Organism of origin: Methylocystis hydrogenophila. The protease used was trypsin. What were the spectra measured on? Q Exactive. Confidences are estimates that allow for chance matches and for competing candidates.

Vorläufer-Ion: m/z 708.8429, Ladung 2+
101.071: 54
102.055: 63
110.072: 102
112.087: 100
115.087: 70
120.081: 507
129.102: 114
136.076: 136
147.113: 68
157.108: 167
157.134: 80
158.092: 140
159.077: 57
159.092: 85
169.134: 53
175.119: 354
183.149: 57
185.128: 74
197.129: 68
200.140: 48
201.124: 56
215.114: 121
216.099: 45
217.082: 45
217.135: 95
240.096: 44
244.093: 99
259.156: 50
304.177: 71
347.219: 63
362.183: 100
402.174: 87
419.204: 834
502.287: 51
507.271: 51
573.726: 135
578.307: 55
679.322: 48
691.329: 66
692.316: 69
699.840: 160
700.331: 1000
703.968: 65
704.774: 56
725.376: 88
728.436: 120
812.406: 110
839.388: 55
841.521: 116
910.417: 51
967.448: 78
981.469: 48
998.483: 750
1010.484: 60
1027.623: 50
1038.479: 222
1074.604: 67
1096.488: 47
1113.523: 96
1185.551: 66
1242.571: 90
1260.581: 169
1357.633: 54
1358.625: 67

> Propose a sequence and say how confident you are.
RFDWSFAGAFGR (high)

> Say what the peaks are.
175.119 = y_1, 507.271 = y_5, 578.307 = y_6, 725.376 = y_7, 812.406 = y_8, 998.483 = y_9, 1113.523 = y_10, 1260.581 = y_11, 304.177 = b_2, 419.204 = b_3, 692.316 = b_5, 839.388 = b_6, 910.417 = b_7, 967.448 = b_8, 1038.479 = b_9, 1185.551 = b_10, 1242.571 = b_11, 157.108 = y_1-H2O, 158.092 = y_1-NH3, 215.114 = y_2-NH3, 362.183 = y_3-NH3, 981.469 = y_9-NH3, 1096.488 = y_10-NH3, 402.174 = b_3-NH3, 1010.484 = a_9, 699.840 = precursor-H2O++, 700.331 = precursor-NH3++, 112.087 = R-NH3 immonium, 120.081 = F immonium, 159.092 = W immonium

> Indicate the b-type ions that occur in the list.
b2, b3, b5, b6, b7, b8, b9, b10 and b11.

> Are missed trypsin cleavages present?
Yes, 1: after R1.

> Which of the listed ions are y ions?
y1, y5, y6, y7, y8, y9, y10 and y11.